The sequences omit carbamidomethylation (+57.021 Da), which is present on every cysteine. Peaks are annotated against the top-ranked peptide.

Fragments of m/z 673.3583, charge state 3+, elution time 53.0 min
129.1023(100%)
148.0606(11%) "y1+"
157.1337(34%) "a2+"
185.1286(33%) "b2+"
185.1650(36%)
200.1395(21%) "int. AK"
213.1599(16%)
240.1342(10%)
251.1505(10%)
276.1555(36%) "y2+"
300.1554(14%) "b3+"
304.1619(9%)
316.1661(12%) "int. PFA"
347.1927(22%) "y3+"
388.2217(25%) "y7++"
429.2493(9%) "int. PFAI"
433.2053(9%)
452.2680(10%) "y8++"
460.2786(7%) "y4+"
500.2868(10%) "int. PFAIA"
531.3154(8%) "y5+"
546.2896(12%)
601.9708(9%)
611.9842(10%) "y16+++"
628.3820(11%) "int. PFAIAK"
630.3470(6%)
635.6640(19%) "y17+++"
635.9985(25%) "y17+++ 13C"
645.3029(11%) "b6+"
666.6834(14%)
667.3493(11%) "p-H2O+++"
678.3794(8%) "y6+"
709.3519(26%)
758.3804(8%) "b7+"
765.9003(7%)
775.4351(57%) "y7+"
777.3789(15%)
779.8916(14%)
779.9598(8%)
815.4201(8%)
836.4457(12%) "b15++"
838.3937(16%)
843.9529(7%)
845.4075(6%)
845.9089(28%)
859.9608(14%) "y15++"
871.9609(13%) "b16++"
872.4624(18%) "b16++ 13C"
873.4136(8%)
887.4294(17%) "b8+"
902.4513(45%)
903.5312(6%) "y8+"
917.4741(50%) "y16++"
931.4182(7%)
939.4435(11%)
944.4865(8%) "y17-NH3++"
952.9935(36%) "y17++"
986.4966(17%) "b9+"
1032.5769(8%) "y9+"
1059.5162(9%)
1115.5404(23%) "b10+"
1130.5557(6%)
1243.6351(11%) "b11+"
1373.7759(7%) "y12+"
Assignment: IADCGKIEVEKPFAIAKE, probability 0.99
PTMs: only the fixed ones
Elemental formula: C90H148N22O28S
Calculated monoisotopic mass: 2017.0554 Da
Explained intensity: 59%
Organism: Homo sapiens
Neutral mass: 2017.053 Da
Stretches of unproven order: C4-K6

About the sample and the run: Sampled organism(s): Homo sapiens. Fragmentation was done with HCD.